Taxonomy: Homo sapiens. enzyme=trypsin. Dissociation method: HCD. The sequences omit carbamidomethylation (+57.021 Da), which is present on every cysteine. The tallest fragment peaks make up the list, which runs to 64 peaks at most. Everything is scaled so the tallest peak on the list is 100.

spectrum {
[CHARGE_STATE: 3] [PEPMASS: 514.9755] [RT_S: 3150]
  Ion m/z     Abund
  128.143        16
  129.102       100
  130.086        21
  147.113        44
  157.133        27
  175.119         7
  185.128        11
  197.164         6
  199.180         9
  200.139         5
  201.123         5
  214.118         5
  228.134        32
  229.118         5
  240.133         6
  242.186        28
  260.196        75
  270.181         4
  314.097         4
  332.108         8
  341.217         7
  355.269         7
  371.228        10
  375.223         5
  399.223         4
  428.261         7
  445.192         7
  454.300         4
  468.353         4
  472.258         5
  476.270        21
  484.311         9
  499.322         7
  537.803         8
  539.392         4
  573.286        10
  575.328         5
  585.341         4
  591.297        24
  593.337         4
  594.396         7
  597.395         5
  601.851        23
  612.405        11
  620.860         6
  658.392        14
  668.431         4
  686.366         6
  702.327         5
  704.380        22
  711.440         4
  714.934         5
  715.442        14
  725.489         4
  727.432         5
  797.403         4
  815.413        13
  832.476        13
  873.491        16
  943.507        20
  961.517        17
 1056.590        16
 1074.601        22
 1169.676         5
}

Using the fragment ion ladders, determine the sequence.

The precursor ion at m/z 514.9755 carries charge 3+, so its neutral mass is 1541.905 Da.

y ladder (C-terminus first), start = water + proton (19.018):
y1 147.113: +128.095 = K
y2 260.196: +113.083 = L/I
y3 375.223: +115.027 = D
y4 476.270: +101.047 = T
y5 591.297: +115.027 = D
y6 704.380: +113.083 = L/I
y7 832.476: +128.096 = K
y8 961.517: +129.041 = E
y9 1074.601: +113.084 = L/I
Last y ion to whole peptide (MH+): 468.31 = an unread stretch

b series, N-terminal end first, starting from the mass of a proton (1.007):
b2 228.134: +227.127 = perhaps A + R, or L/I + N, or Q + V (order unknown)
b3 341.217: +113.083 = L/I
b(n) 711.440: +370.223 = an unread stretch

Given the precursor mass, the b ion at 341.217 and the y ion at 1074.601 break bonds that are 128.10 apart: K

Partial sequence: [227.127 Da]LKLEKLDTDLK. Leu and Ile weigh the same, so both are written L.

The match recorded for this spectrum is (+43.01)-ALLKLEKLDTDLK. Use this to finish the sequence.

- (+43.01)-AL: calculated 227.127, observed 227.127
Its calculated mass is 1541.903 Da, and the precursor gives 1541.905.

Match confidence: very strong, 99%
Identified fragments: 129.10 y1-H2O, 260.20 y2, 147.11 y1, 228.13 b2, 242.19 y2-H2O, 591.30 y5, 601.85 y10++, 704.38 y6, 1074.60 y9, 130.09 y1-NH3, 476.27 y4, 943.51 y8-H2O, 961.52 y8, 1056.59 y9-H2O, 658.39 y11++, 832.48 y7, 573.29 y5-H2O, 371.23 int. KLE, 484.31 int. LKLE, 537.80 y9++, 332.11 int. DTD, 445.19 int. LDTD, 499.32 int. KLEK, 355.27 int. LLK, 341.22 b3, 686.37 y6-H2O, 714.93 y12++, 200.14 a2, 472.26 y8-H2O++, 201.12 int. LD-CO, 375.22 y3, 229.12 int. LD, 711.44 b6, 314.10 int. DTD-H2O, 593.34 y10-NH3++, 468.35 int. LLKL